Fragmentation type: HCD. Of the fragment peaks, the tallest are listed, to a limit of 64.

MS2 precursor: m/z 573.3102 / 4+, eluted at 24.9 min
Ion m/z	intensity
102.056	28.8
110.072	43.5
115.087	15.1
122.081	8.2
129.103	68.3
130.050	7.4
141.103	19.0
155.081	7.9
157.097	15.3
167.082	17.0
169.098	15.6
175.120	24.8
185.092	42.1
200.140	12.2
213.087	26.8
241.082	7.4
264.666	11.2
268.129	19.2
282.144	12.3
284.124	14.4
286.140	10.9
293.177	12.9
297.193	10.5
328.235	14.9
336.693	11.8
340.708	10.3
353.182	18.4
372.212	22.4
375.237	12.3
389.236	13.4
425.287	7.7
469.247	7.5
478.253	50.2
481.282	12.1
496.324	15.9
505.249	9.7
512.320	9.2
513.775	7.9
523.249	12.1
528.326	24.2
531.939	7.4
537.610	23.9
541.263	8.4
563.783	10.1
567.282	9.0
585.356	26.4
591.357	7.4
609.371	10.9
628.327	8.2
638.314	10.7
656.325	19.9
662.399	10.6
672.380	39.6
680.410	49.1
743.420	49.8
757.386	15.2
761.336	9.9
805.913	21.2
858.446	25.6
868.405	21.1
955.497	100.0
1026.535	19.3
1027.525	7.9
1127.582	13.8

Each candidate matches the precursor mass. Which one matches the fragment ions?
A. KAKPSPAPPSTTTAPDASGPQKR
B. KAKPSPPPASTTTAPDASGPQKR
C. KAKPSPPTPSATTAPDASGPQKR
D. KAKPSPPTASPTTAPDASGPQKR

Candidate A, KAKPSPAPPSTTTAPDASGPQKR.

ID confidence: almost certain
Matched peaks: 141.103 = int(PA-CO), 155.081 = int(GP), 157.097 = int(PS-CO), 167.082 = int(PS-H2O), 169.098 = int(PA), 175.120 = y1, 185.092 = int(PS), 200.140 = b2, 213.087 = int(PD), 264.666 = y4++, 268.129 = int(PST-H2O), 282.144 = int(PSP), 284.124 = int(APD), 286.140 = int(PST), 293.177 = y5++, 297.193 = int(AKP), 328.235 = b3, 336.693 = y6++, 340.708 = b7++, 353.182 = int(PSPA), 372.212 = y7++, 389.236 = b8++, 425.287 = b4, 469.247 = y9-H2O++, 478.253 = y9++, 481.282 = b10++, 512.320 = b5, 513.775 = y10++, 528.326 = y4, 537.610 = y16+++, 591.357 = b6-H2O, 609.371 = b6, 662.399 = b7-H2O, 672.380 = y6, 680.410 = b7, 743.420 = y7, 757.386 = y15++, 805.913 = y16++, 858.446 = y8, 955.497 = y9, 1026.535 = y10, 1127.582 = y11